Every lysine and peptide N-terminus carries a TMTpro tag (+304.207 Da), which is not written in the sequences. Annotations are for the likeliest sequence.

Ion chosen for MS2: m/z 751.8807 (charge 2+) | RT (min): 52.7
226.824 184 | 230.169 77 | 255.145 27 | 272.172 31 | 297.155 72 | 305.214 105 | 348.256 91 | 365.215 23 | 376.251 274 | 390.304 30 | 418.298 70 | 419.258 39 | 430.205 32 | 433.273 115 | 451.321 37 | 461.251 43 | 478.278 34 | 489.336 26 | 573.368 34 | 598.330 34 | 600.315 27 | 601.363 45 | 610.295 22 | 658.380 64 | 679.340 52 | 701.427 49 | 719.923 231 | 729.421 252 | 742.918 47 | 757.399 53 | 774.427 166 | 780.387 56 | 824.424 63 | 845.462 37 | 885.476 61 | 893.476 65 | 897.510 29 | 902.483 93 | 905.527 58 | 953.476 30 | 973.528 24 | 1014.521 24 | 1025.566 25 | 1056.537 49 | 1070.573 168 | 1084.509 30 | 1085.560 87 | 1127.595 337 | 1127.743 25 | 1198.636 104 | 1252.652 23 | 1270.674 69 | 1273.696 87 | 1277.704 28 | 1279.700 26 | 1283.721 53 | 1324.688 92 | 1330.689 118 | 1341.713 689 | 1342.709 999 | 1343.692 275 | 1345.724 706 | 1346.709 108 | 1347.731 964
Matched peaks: 305.214 -> tag ion | 419.258 -> b1 | 430.205 -> y4-NH3 | 610.295 -> y5 | 679.340 -> b3 | 780.387 -> b4 | 824.424 -> y7 | 893.476 -> b5 | 953.476 -> y8 | 1056.537 -> b6 | 1084.509 -> y9
Rank 1: NMQ[Deamidated]TLYNTGR
Certainty: moderate

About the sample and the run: Protease for the digest: trypsin. The data come from Orbitrap Fusion Lumos.